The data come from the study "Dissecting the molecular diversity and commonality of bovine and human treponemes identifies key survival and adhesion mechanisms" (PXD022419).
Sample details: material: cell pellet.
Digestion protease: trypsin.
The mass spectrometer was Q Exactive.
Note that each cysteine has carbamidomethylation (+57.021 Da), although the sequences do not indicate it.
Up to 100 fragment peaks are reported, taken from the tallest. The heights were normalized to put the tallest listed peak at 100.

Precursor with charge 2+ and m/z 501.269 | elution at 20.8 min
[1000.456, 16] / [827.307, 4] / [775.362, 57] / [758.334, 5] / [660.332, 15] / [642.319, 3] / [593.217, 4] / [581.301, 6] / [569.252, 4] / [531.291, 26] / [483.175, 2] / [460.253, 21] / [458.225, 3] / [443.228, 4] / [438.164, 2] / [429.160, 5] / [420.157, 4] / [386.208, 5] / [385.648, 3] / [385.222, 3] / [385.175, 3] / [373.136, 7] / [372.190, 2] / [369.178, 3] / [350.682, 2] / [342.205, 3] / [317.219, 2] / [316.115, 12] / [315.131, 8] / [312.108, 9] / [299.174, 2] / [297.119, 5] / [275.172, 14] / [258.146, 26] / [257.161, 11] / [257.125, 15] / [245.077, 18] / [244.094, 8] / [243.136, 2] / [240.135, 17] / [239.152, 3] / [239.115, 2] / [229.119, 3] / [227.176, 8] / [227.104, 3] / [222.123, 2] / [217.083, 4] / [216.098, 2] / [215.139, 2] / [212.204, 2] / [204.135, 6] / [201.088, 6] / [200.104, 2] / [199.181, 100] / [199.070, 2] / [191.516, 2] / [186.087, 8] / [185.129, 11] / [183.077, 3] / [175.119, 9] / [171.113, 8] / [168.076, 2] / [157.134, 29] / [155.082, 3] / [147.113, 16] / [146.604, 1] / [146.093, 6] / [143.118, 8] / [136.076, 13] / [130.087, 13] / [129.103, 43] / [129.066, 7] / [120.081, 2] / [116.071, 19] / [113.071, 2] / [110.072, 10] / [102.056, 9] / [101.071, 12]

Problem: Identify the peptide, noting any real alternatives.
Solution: LIDEAGQQK (0.99)

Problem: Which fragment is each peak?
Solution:
199.181	a2
775.362	y7
129.103	y1-H2O
531.291	y5
258.146	y2-NH3
460.253	y4
245.077	int DE
147.113	y1
257.125	int QQ
660.332	y6
275.172	y2
130.087	y1-NH3
101.071	Q immonium
316.115	int DEA
257.161	y2-H2O
102.056	E immonium
186.087	int GQ
227.176	b2
129.066	int AG
373.136	int DEAG
201.088	int EA
581.301	b6-H2O
758.334	y7-NH3
386.208	y3-NH3
217.083	int DE-CO
443.228	y4-NH3
229.119	int ID
642.319	y6-H2O
342.205	b3
385.222	y3-H2O
183.077	int EA-H2O

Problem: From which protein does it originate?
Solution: Translation initiation factor IF-3 (infC, A0A0B7H244, Treponema phagedenis), residues 20 to 28.